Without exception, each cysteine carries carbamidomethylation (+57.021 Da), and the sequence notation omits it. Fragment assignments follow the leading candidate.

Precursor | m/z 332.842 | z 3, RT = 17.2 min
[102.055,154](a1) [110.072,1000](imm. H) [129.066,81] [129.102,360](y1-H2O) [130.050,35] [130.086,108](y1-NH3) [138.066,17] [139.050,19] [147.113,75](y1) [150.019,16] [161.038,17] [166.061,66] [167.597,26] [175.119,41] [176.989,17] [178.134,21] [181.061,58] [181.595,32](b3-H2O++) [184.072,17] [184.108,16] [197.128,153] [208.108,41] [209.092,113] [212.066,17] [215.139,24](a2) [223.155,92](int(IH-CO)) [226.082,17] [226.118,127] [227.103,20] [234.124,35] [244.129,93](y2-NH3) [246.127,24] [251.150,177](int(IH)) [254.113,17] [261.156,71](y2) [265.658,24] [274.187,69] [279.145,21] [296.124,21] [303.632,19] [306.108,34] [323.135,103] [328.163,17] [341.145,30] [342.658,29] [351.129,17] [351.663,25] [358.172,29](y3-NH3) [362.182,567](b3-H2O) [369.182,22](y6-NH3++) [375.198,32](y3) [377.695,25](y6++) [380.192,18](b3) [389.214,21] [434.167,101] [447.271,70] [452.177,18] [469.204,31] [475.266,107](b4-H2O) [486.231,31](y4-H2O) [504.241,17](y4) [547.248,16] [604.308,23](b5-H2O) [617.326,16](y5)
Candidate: EIHLENNK, probability 0.99
Molecular formula: C42H69N13O15 | Matched intensity: 65% | Bonds covered: 6 of 7 | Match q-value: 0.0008 | Species: Homo sapiens | Observed mass: 995.504 Da

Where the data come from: Organism: Homo sapiens. Recorded for this sample: material: normal palmar fascia explant tissue; clinical group: normal (carpal tunnel surgery control). Enzymatic digestion was performed using trypsin. MS instrument: Q Exactive.